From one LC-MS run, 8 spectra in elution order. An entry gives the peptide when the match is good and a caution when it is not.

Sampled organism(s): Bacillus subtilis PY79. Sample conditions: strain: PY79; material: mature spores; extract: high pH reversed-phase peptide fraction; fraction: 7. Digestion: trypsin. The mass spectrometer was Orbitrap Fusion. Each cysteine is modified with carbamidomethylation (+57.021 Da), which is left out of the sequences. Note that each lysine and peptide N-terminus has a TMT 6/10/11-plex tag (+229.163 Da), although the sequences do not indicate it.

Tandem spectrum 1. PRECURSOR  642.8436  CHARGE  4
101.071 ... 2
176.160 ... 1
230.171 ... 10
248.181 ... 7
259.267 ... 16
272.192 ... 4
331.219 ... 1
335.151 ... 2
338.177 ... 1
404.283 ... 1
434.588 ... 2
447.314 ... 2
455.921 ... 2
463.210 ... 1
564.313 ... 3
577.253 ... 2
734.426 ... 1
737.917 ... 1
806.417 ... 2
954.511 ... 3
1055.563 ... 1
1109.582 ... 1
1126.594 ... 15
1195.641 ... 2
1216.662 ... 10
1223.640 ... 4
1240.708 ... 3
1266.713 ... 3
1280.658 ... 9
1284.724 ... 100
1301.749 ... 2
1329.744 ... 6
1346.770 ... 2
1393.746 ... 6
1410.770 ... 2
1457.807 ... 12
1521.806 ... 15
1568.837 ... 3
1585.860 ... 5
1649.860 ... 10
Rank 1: not identified
Measured neutral mass: 2567.345 Da

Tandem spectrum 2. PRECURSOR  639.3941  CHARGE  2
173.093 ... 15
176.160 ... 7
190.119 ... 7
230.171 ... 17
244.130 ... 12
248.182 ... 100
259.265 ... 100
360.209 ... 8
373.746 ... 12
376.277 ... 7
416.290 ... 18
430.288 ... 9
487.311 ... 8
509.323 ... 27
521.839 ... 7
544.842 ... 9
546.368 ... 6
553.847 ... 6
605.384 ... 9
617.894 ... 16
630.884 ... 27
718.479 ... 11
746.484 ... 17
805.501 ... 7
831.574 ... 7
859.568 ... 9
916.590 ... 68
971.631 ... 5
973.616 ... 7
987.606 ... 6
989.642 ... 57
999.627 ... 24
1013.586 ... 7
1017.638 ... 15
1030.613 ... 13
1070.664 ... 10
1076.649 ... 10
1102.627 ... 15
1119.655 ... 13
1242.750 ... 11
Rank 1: GVSSLTQK (0.75)
Measured neutral mass: 1276.774 Da
Fragment assignments:
173.093 ... 15 "?"
176.160 ... 7 "?"
190.119 ... 7 "?"
230.171 ... 17 "tag ion"
244.130 ... 12 "?"
248.182 ... 100 "?"
259.265 ... 100 "?"
360.209 ... 8 "?"
373.746 ... 12 "?"
376.277 ... 7 "y1"
416.290 ... 18 "?"
430.288 ... 9 "?"
487.311 ... 8 "y2-NH3"
509.323 ... 27 "?"
521.839 ... 7 "?"
544.842 ... 9 "?"
546.368 ... 6 "?"
553.847 ... 6 "?"
605.384 ... 9 "y3"
617.894 ... 16 "?"
630.884 ... 27 "prec-NH3 2+"
718.479 ... 11 "y4"
746.484 ... 17 "?"
805.501 ... 7 "y5"
831.574 ... 7 "?"
859.568 ... 9 "?"
916.590 ... 68 "?"
971.631 ... 5 "?"
973.616 ... 7 "?"
987.606 ... 6 "?"
989.642 ... 57 "?"
999.627 ... 24 "?"
1013.586 ... 7 "?"
1017.638 ... 15 "?"
1030.613 ... 13 "?"
1070.664 ... 10 "?"
1076.649 ... 10 "?"
1102.627 ... 15 "?"
1119.655 ... 13 "?"
1242.750 ... 11 "?"

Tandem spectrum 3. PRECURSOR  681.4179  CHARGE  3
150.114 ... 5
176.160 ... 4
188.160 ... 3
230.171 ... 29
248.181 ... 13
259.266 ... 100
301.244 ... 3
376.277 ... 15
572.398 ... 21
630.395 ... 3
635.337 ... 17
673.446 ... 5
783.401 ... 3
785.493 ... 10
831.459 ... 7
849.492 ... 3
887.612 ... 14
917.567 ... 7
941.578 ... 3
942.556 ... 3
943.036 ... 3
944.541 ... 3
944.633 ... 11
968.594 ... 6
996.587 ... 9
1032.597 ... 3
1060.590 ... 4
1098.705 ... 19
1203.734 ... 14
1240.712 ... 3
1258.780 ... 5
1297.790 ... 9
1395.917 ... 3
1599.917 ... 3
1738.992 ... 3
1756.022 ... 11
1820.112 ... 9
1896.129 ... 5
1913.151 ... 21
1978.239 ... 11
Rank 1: YAGNPVIPNPGKK (0.90)
Measured neutral mass: 2041.232 Da
Fragment assignments:
150.114 ... 5 "?"
176.160 ... 4 "?"
188.160 ... 3 "?"
230.171 ... 29 "tag ion"
248.181 ... 13 "?"
259.266 ... 100 "?"
301.244 ... 3 "?"
376.277 ... 15 "y1"
572.398 ... 21 "?"
630.395 ... 3 "?"
635.337 ... 17 "b4"
673.446 ... 5 "?"
783.401 ... 3 "?"
785.493 ... 10 "?"
831.459 ... 7 "b6"
849.492 ... 3 "?"
887.612 ... 14 "y4"
917.567 ... 7 "?"
941.578 ... 3 "?"
942.556 ... 3 "?"
943.036 ... 3 "?"
944.541 ... 3 "b7"
944.633 ... 11 "?"
968.594 ... 6 "?"
996.587 ... 9 "?"
1032.597 ... 3 "?"
1060.590 ... 4 "?"
1098.705 ... 19 "y6"
1203.734 ... 14 "?"
1240.712 ... 3 "?"
1258.780 ... 5 "?"
1297.790 ... 9 "?"
1395.917 ... 3 "?"
1599.917 ... 3 "?"
1738.992 ... 3 "?"
1756.022 ... 11 "?"
1820.112 ... 9 "?"
1896.129 ... 5 "?"
1913.151 ... 21 "?"
1978.239 ... 11 "?"

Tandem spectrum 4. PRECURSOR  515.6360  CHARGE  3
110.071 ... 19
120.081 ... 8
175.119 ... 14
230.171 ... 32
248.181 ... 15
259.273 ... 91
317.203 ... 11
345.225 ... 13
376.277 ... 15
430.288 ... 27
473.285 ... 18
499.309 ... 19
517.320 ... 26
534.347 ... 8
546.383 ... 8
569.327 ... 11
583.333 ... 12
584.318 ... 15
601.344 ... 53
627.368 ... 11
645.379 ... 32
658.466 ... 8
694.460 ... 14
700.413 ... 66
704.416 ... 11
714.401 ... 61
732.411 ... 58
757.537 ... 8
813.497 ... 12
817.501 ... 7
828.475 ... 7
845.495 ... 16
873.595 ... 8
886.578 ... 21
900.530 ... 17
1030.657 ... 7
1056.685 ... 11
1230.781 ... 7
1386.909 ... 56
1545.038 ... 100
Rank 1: SLSQSLVQQGIR (0.99)
Measured neutral mass: 1543.886 Da
Fragment assignments:
110.071 ... 19 "?"
120.081 ... 8 "?"
175.119 ... 14 "y1"
230.171 ... 32 "tag ion"
248.181 ... 15 "?"
259.273 ... 91 "?"
317.203 ... 11 "b1"
345.225 ... 13 "y3"
376.277 ... 15 "?"
430.288 ... 27 "b2"
473.285 ... 18 "y4"
499.309 ... 19 "b3-H2O"
517.320 ... 26 "b3"
534.347 ... 8 "?"
546.383 ... 8 "?"
569.327 ... 11 "?"
583.333 ... 12 "?"
584.318 ... 15 "y5-NH3"
601.344 ... 53 "y5"
627.368 ... 11 "b4-H2O"
645.379 ... 32 "b4"
658.466 ... 8 "?"
694.460 ... 14 "?"
700.413 ... 66 "y6"
704.416 ... 11 "a5"
714.401 ... 61 "b5-H2O"
732.411 ... 58 "b5"
757.537 ... 8 "?"
813.497 ... 12 "y7"
817.501 ... 7 "a6"
828.475 ... 7 "b6-NH3"
845.495 ... 16 "b6"
873.595 ... 8 "?"
886.578 ... 21 "?"
900.530 ... 17 "y8"
1030.657 ... 7 "?"
1056.685 ... 11 "?"
1230.781 ... 7 "?"
1386.909 ... 56 "?"
1545.038 ... 100 "?"

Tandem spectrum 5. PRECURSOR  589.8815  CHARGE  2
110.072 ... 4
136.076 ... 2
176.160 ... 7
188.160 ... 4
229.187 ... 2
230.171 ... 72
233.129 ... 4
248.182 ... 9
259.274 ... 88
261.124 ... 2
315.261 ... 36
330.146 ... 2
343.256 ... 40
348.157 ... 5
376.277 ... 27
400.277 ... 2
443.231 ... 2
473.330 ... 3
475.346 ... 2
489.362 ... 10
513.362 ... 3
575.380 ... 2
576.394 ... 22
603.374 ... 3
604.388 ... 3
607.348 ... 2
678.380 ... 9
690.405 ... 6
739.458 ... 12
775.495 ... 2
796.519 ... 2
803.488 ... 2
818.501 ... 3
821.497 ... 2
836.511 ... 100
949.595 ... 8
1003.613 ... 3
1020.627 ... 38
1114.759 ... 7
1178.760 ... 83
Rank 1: unknown
Measured neutral mass: 1177.748 Da

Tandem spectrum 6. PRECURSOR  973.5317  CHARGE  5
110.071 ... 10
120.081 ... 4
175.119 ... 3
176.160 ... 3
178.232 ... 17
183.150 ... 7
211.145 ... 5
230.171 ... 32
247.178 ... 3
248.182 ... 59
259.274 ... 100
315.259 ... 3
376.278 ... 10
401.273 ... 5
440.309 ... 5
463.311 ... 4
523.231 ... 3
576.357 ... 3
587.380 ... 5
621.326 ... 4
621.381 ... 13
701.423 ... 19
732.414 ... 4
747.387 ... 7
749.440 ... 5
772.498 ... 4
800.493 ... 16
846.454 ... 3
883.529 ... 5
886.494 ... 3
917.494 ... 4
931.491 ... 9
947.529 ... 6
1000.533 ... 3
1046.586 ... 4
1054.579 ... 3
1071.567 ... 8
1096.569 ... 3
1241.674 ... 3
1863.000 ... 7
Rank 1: no reliable match
Measured neutral mass: 4862.622 Da

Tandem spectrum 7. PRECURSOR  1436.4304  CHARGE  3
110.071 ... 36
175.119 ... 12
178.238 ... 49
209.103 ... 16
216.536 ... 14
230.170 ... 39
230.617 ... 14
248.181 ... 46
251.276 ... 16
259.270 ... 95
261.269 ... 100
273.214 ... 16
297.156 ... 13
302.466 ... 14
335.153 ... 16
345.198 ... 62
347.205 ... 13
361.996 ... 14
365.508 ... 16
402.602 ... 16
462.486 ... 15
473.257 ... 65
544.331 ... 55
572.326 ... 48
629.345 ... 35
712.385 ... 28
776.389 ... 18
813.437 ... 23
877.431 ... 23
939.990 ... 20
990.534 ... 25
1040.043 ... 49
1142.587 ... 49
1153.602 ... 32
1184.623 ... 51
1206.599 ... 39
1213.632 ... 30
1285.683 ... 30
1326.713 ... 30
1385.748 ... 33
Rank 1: ENGVTM[+15.9949]YM[+15.9949]LLLAGYTALLSKYTGQEDIIVGTPAAGR (0.60)
Measured neutral mass: 4306.269 Da
Fragment assignments:
110.071 ... 36 "?"
175.119 ... 12 "y1"
178.238 ... 49 "?"
209.103 ... 16 "?"
216.536 ... 14 "?"
230.170 ... 39 "tag ion"
230.617 ... 14 "?"
248.181 ... 46 "?"
251.276 ... 16 "?"
259.270 ... 95 "?"
261.269 ... 100 "?"
273.214 ... 16 "?"
297.156 ... 13 "?"
302.466 ... 14 "?"
335.153 ... 16 "?"
345.198 ... 62 "?"
347.205 ... 13 "?"
361.996 ... 14 "?"
365.508 ... 16 "?"
402.602 ... 16 "?"
462.486 ... 15 "?"
473.257 ... 65 "b2"
544.331 ... 55 "?"
572.326 ... 48 "?"
629.345 ... 35 "b4"
712.385 ... 28 "b5-H2O"
776.389 ... 18 "?"
813.437 ... 23 "b6-CH4SO"
877.431 ... 23 "b6"
939.990 ... 20 "?"
990.534 ... 25 "?"
1040.043 ... 49 "?"
1142.587 ... 49 "?"
1153.602 ... 32 "?"
1184.623 ... 51 "?"
1206.599 ... 39 "?"
1213.632 ... 30 "?"
1285.683 ... 30 "?"
1326.713 ... 30 "y13"
1385.748 ... 33 "?"

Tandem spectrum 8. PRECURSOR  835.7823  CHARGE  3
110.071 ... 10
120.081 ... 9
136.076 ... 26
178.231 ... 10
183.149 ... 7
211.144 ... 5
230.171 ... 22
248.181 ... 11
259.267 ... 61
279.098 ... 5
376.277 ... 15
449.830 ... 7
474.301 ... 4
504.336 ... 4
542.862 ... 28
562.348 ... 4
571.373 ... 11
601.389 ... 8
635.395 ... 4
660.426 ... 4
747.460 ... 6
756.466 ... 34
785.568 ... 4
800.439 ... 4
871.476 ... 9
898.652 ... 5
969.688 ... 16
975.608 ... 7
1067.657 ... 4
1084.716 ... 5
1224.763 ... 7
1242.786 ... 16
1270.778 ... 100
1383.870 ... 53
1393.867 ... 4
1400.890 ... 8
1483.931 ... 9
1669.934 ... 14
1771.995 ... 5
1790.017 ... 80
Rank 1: not identified
Measured neutral mass: 2504.325 Da